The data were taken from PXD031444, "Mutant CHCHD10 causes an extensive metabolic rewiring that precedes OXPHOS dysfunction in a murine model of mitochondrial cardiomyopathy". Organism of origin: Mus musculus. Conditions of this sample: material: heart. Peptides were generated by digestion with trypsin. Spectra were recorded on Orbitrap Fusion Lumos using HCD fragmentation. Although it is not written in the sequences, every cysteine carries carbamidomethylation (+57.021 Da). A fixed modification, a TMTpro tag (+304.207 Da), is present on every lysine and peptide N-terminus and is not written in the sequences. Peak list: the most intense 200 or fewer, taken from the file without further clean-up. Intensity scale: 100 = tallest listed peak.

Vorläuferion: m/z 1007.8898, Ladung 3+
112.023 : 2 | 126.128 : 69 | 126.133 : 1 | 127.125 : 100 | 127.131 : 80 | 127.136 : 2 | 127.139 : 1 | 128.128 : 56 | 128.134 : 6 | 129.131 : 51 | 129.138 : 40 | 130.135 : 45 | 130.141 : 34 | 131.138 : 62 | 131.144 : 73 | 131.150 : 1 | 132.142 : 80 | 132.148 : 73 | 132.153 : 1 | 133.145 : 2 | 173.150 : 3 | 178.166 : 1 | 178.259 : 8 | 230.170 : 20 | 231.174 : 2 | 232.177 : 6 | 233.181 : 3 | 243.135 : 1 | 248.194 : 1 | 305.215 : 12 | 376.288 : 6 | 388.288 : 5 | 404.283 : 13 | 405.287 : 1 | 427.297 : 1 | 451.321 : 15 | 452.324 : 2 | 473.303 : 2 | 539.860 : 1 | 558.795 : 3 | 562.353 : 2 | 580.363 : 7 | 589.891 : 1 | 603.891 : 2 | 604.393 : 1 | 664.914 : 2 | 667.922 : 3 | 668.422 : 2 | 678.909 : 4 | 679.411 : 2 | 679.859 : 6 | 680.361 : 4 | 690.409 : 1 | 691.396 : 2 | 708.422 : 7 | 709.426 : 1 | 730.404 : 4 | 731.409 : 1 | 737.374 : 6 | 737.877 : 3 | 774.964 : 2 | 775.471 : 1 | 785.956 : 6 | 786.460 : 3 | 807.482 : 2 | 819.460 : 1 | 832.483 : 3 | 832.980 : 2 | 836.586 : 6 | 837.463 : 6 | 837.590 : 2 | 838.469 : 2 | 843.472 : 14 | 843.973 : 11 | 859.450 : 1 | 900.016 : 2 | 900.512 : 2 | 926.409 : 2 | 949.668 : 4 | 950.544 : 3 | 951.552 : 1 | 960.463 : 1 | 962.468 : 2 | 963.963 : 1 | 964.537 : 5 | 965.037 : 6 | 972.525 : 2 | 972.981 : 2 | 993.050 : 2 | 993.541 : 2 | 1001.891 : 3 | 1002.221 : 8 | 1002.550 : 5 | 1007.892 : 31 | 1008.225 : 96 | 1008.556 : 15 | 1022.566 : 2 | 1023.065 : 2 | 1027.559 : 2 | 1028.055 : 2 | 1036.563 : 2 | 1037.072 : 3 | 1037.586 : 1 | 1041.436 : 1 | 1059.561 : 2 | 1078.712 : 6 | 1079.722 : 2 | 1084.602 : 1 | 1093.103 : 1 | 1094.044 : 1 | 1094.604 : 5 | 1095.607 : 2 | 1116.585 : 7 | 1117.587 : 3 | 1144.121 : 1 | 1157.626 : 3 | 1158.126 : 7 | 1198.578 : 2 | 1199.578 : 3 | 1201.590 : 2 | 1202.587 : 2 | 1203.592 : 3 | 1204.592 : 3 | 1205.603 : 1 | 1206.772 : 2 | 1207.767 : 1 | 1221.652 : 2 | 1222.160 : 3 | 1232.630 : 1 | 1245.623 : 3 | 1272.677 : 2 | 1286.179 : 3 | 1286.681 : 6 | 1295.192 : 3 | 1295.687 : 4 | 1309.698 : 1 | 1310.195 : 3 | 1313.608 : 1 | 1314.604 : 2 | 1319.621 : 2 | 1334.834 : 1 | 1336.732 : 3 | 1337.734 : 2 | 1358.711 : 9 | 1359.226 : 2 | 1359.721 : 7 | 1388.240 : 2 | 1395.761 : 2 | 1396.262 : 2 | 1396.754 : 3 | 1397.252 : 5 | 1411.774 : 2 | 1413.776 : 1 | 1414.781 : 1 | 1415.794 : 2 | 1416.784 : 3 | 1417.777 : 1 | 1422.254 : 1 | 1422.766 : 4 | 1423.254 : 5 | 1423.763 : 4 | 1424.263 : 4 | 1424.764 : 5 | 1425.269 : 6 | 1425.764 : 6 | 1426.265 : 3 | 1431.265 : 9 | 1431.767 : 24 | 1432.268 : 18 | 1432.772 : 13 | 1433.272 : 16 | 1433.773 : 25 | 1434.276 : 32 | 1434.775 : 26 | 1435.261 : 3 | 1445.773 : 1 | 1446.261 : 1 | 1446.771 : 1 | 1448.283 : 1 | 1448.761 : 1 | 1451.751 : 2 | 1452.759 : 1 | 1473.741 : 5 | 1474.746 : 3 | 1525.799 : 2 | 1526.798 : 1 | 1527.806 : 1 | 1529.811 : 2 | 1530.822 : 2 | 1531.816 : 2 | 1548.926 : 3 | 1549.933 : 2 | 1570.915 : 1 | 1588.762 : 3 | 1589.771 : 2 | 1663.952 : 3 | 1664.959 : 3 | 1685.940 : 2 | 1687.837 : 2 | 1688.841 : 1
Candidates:
1. VKLEQQVDDLEGSLEQEK and a sodium ion in place of a proton (+21.982 Da), position not fixed by the fragments: high, 90%
Fragment ions: 126.128 [tag reporter], 126.133 [tag reporter], 127.125 [tag reporter], 127.131 [tag reporter], 127.136 [tag reporter], 127.139 [tag reporter], 128.128 [tag reporter], 128.134 [tag reporter], 129.131 [tag reporter], 129.138 [tag reporter], 130.135 [tag reporter], 130.141 [tag reporter], 131.138 [tag reporter], 131.144 [tag reporter], 131.150 [tag reporter], 132.142 [tag reporter], 132.148 [tag reporter], 132.153 [tag reporter], 133.145 [tag reporter], 243.135 [internal LE], 305.215 [cleaved tag], 376.288 [a1], 404.283 [b1], 405.287 [b1 13C], 451.321 [y1], 452.324 [y1 13C], 539.860 [b4 2+], 562.353 [y2-H2O], 580.363 [y2], 603.891 [b5 2+], 604.393 [b5 2+ 13C], 667.922 [b6 2+], 668.422 [b6 2+ 13C], 690.409 [y3-H2O], 691.396 [y3-NH3], 708.422 [y3], 709.426 [y3 13C], 737.374 [y10 2+], 737.877 [y10 2+ 13C], 774.964 [b8 2+], 775.471 [b8 2+ 13C], 819.460 [y4-H2O], 836.586 [b2], 837.463 [y4], 837.590 [b2 13C], 838.469 [y4 13C], 843.472 [b9 2+], 843.973 [b9 2+ 13C], 900.016 [b10 2+], 900.512 [b10 2+ 13C], 949.668 [b3], 950.544 [y5], 951.552 [y5 13C], 963.963 [y14-NH3 2+], 964.537 [b11 2+], 965.037 [b11 2+ 13C], 993.050 [b12 2+], 1001.891 [p-H2O 3+], 1002.221 [p-NH3 3+], 1002.550 [p-NH3 3+ 13C], 1007.892 [p 3+], 1008.225 [p 3+ 13C], 1008.556 [p 3+ 13C2], 1027.559 [b13-H2O 2+], 1028.055 [b13-H2O 2+ 13C], 1036.563 [b13 2+], 1037.072 [b13 2+ 13C], 1078.712 [b4], 1079.722 [b4 13C], 1093.103 [b14 2+], 1094.604 [y7], 1095.607 [y7 13C], 1157.626 [b15 2+], 1158.126 [b15 2+ 13C], 1206.772 [b5], 1207.767 [b5 13C], 1221.652 [b16 2+], 1222.160 [b16 2+ 13C], 1286.179 [b17 2+], 1286.681 [b17 2+ 13C], 1309.698 [y17 2+], 1310.195 [y17 2+ 13C], 1334.834 [b6], 1336.732 [y9], 1337.734 [y9 13C], 1473.741 [y10], 1474.746 [y10 13C], 1548.926 [b8], 1549.933 [b8 13C], 1588.762 [y11], 1589.771 [y11 13C], 1685.940 [b9], 1687.837 [y12], 1688.841 [y12 13C]